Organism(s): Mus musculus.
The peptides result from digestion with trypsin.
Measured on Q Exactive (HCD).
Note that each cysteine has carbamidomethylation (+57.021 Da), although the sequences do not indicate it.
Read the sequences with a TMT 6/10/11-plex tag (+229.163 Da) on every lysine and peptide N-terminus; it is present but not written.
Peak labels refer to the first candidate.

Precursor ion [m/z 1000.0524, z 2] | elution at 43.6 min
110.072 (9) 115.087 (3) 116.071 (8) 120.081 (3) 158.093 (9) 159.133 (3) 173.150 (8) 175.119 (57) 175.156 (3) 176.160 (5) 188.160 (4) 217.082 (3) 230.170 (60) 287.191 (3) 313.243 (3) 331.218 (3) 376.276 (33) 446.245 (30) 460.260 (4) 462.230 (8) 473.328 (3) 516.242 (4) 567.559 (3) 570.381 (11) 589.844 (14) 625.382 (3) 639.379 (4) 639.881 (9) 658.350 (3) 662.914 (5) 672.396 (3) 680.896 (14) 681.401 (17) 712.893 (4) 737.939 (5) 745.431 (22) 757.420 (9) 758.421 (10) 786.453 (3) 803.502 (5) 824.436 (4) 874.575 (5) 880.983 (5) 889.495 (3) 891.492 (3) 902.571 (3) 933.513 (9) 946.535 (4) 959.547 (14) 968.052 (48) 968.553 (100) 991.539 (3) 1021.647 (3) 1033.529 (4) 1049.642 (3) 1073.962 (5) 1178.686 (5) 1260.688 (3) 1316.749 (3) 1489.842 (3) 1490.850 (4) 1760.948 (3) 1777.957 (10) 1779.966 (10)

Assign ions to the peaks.
  175.12 y1
  462.23 y4
  331.22 b1
  446.25 b2
  803.50 b3
  902.57 b4
  1049.64 b5
  1178.69 b6
  589.84 b6++
  639.38 b7++
  712.89 b8++
  158.09 y1-NH3
  658.35 y6-CH4SO
  757.42 y7-CH4SO
  1033.53 y9-CH4SO
  874.58 a4
  1021.65 a5
  968.05 p-CH4SO++
  991.54 p-NH3++
  120.08 imm F
  230.17 intact tag
  968.55 p-CH4SO++ isotope

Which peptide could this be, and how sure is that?
TDKVFEVM[Oxidation]LATDR
Probability correct: 99%
Close rivals: none found